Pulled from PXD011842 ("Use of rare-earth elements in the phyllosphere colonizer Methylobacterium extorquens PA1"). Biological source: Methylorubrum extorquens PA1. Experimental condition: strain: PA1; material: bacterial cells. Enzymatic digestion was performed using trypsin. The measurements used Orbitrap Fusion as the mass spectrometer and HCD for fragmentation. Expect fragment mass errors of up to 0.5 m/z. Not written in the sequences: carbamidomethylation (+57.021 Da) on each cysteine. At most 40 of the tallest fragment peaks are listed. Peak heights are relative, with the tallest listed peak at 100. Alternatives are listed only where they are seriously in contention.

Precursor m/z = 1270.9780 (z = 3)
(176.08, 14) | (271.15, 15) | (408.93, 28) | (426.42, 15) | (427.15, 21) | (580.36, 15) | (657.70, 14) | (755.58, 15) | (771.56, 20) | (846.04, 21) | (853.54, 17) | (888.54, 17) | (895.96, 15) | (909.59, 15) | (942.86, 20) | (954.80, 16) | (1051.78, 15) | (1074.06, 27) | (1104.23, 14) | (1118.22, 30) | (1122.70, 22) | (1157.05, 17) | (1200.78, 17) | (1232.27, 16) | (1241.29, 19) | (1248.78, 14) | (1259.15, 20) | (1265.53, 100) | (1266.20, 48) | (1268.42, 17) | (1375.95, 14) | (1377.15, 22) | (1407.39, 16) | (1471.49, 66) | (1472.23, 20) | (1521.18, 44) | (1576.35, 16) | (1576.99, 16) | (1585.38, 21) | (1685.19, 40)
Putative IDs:
- QDVTAQQVETMVETYKGVIETGGGTIEKIESWGVK | 60%
- anything else | 40%
Precursor neutral mass: 3809.912 Da
Matched peaks:
(176.08, 14) = none | (271.15, 15) = none | (408.93, 28) = none | (426.42, 15) = none | (427.15, 21) = b4-NH3 | (580.36, 15) = none | (657.70, 14) = none | (755.58, 15) = none | (771.56, 20) = b7 | (846.04, 21) = y16^2 | (853.54, 17) = b8-NH3 or b15-H2O^2 | (888.54, 17) = none | (895.96, 15) = none | (909.59, 15) = none | (942.86, 20) = none | (954.80, 16) = b17^2 | (1051.78, 15) = none | (1074.06, 27) = none | (1104.23, 14) = none | (1118.22, 30) = none | (1122.70, 22) = none | (1157.05, 17) = y32^3 | (1200.78, 17) = none | (1232.27, 16) = y23-H2O^2 | (1241.29, 19) = y23^2 | (1248.78, 14) = none | (1259.15, 20) = none | (1265.53, 100) = none | (1266.20, 48) = none | (1268.42, 17) = none | (1375.95, 14) = none | (1377.15, 22) = none | (1407.39, 16) = none | (1471.49, 66) = y27^2 | (1472.23, 20) = none | (1521.18, 44) = y28^2 | (1576.35, 16) = none | (1576.99, 16) = none | (1585.38, 21) = none | (1685.19, 40) = none